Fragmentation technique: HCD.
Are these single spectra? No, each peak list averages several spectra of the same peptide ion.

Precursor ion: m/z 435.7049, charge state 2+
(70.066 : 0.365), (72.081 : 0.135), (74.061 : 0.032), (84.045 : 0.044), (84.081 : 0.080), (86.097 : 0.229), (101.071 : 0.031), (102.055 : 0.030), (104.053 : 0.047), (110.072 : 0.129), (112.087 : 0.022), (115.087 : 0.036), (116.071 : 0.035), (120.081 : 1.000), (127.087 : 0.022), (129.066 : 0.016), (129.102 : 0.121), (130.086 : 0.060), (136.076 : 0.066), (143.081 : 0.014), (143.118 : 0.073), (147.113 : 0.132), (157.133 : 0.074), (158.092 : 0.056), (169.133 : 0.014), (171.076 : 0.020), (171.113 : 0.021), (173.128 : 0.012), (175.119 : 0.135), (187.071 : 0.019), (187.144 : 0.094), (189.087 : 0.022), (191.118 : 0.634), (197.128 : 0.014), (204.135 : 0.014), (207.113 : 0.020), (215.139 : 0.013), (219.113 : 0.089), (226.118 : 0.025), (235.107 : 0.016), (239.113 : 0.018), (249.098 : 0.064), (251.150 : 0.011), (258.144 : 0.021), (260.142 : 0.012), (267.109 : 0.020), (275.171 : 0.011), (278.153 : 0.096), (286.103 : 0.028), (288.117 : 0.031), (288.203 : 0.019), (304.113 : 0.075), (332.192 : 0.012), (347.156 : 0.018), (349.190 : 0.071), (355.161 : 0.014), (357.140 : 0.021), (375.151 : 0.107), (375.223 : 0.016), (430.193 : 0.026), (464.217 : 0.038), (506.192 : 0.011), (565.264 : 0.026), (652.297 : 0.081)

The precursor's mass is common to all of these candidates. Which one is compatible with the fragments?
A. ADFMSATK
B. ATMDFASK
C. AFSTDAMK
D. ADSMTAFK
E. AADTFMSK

AFSTDAMK, labeled C. In terms of matched b and y ions, the counts are 2 for A, 1 for B, 7 for C, 3 for D and 2 for E.

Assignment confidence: very high
Peak assignments: immonium T 74.061 | immonium K-NH3 84.081 | immonium M 104.053 | immonium F 120.081 | y1-H2O 129.102 | y1-NH3 130.086 | y1 147.113 | int(ST-H2O) 171.076 | int(DA) 187.071 | int(ST) 189.087 | a2 191.118 | int(FS-CO) 207.113 | b2 219.113 | int(FS) 235.107 | y2-H2O 260.142 | y2 278.153 | int(STD-H2O) 286.103 | int(TDA) 288.117 | int(STD) 304.113 | y3 349.190 | int(STDA) 375.151 | y4 464.217 | y5 565.264 | y6 652.297